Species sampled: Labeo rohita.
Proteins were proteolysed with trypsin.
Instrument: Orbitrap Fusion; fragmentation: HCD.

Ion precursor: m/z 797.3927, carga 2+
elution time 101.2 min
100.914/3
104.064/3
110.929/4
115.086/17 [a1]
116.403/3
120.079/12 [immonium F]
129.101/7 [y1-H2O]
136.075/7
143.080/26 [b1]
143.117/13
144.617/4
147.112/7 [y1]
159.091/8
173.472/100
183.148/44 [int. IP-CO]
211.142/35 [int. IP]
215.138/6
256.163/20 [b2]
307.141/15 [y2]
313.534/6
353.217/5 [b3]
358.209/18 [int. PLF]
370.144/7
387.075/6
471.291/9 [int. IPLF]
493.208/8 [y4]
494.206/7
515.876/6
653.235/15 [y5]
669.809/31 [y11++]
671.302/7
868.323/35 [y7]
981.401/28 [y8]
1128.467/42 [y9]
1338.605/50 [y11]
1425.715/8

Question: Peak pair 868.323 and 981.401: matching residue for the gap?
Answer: Gap of 113.078 observed, consistent with residue mass 113.084 for leucine or isoleucine (L/I).

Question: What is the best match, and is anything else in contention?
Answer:
- [Carbamyl]-VIPLFLSQC[Carbamidomethyl]GEC[Carbamidomethyl]K 85%